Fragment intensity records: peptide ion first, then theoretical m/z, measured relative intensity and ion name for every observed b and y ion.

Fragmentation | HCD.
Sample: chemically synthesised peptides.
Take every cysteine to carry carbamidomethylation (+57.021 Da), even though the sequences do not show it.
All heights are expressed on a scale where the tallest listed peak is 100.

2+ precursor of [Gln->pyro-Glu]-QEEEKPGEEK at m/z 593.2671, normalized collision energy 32
147.1128 19 y1
241.0819 28 b2
276.1554 21 y2
344.1872 4 y6(2+)
370.1245 21 b3
405.1980 1 y3
408.7085 8 y7(2+)
462.2195 7 y4
473.2298 6 y8(2+)
499.1671 5 b4
559.2722 100 y5
627.2620 2 b5
687.3672 32 y6
724.3148 3 b6
781.3363 2 b7
816.4098 8 y7
910.3788 11 b8
945.4524 3 y8
1039.4215 8 b9

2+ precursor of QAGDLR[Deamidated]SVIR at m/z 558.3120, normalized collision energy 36
175.1190 29 y1
200.1030 9 b2
257.1244 2 b3
288.2030 19 y2
387.2714 11 y3
474.3035 100 y4
631.3886 18 y5
744.4727 14 y6
859.4996 3 y7
916.5211 18 y8
987.5582 5 y9

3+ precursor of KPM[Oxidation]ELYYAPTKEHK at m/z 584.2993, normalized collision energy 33
147.1128 16 y1
207.1108 5 y3(2+)
226.1550 5 b2
284.1717 31 y2
321.6821 1 y5(2+)
370.2085 58 y6(2+)
373.1904 1 b3
389.6938 2 b6(2+)
405.7271 11 y7(2+)
413.2143 12 y3
502.2330 7 b4
541.3093 12 y4
568.7904 1 y9(2+)
615.3171 37 b5
625.3324 3 y10(2+)
642.3569 25 y5
739.4097 100 y6
763.3714 2 y12(2+)
778.3804 82 b6
802.8925 4 b13(2+)
810.4468 20 y7
811.8978 8 y13(2+)
941.4437 29 b7
973.5101 8 y8
1012.4808 9 b8
1136.5735 2 y9

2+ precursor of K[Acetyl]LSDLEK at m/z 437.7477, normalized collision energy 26
147.1128 13 y1
276.1554 6 y2
284.1969 16 b2
371.2289 3 b3
389.2395 11 y3
486.2558 8 b4
504.2664 5 y4
591.2985 100 y5
599.3399 3 b5
704.3825 34 y6
728.3825 2 b6

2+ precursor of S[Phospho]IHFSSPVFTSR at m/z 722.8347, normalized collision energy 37
175.1190 18 y1
262.1510 4 y2
363.1987 5 y3
418.1486 8 b3
510.2671 7 y4
514.2640 1 y9(2+)
582.7935 15 y10(2+)
609.3355 3 y5
706.3882 32 y6
793.4203 24 y7
880.4523 91 y8
1027.5208 100 y9
1164.5796 5 y10

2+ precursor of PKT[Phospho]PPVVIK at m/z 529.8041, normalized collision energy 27
147.1128 24 y1
226.1550 51 b2
260.1969 14 y2
350.6751 2 b6(2+)
359.2653 5 y3
400.2093 4 b7(2+)
407.1690 24 b3
456.7513 2 b8(2+)
555.3865 2 y5
652.4392 100 y6
700.3430 5 b6
799.4114 13 b7
833.4532 11 y7
912.4954 11 b8
961.5482 2 y8